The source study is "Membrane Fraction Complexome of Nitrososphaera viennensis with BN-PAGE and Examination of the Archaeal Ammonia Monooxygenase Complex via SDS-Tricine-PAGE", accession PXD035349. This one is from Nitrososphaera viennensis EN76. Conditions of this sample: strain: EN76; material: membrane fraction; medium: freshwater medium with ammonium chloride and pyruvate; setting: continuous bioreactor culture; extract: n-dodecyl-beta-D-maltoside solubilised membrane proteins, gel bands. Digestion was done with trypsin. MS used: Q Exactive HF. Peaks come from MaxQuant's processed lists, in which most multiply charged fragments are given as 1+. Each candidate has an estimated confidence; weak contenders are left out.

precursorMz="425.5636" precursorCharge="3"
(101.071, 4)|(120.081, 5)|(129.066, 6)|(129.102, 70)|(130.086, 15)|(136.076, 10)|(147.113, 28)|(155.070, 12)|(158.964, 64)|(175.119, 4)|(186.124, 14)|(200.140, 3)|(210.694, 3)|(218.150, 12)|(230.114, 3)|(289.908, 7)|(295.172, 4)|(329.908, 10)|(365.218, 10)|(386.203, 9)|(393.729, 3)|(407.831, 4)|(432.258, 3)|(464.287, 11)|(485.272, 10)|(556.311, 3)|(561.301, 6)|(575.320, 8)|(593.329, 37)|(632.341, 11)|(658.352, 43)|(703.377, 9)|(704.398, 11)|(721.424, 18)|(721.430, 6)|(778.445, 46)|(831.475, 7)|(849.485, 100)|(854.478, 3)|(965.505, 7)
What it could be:
- YKEPVPEKER | 90%
Theoretical neutral mass: 1273.6667 Da
Precursor error: +1.8 ppm
Share of listed intensity explained: 12%
Bonds covered: 6 of 9
Protein match: Putative pre-mRNA processing ribonucleoprotein, snoRNA-binding domain (NVIE_017460, A0A060HHE1)
Protein's organism: Nitrososphaera viennensis
Order taken from the database: K2-E3, P4-V5, K8-E9
Matched peaks: 175.119 = y1, 432.258 = y3, 561.301 = y4, 658.352 = y5, 854.478 = y7, 556.311 = y9²⁺, 965.505 = y8-H2O, 136.076 = Y immonium